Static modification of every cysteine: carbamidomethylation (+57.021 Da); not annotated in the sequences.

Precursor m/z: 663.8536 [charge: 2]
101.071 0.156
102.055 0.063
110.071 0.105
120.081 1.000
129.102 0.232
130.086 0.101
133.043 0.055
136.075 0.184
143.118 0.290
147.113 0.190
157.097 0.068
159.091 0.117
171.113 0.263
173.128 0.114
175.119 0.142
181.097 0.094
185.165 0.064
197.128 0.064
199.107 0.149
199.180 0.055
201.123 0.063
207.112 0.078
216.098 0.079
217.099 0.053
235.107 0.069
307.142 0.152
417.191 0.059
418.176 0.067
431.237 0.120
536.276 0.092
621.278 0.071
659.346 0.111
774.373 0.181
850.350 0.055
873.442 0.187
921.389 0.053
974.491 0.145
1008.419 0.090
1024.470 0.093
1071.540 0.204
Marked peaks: 175.119: y1 +R | 431.237: y4 +AQG | 659.346: y6 +LD | 774.373: y7 +D | 873.442: y8 +V | 974.491: y9 +T | 1071.540: y10 +P | 536.276: y10++ | 157.097: b2 +VG | 129.102: a2 | 101.071: imm(Q)
Call: VGVPTVDLDAQGR (0.99)
Modified residues: none
Calculated monoisotopic mass: 1325.6939 Da
Precursor mass error: -1.0 ppm
Share of listed intensity explained: 30%
Bond coverage: 8 of 12
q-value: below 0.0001
Source protein: RNA helicase aquarius (AQR, O60306)
Protein positions: 1126-1138
Measured neutral mass: 1325.693 Da
Residues whose order the peaks leave open: V1-G2, L8-D9, A10-G12
Looks chimeric with: GLFSANDWQCK/2 at m/z 663.30, with 147.113: y1 | 171.113: b2 | 307.142: y2 | 621.278: y4 | 850.350: y6 | 921.389: y7 | 1008.419: y8

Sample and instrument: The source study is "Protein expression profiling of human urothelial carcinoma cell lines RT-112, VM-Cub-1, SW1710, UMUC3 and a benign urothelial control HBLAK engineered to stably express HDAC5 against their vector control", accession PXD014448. Species: Homo sapiens. The study examines how stable lentiviral overexpression of HDAC5 changes the proteome of four urothelial carcinoma cell lines (RT112, VM-Cub-1, SW1710, UM-UC-3), each compared with its vector-only control. A benign immortalized urothelial cell line (HBLAK) with vector only was included as a non-cancerous reference. Protease for the digest: trypsin. Spectra were recorded on Q Exactive using HCD fragmentation.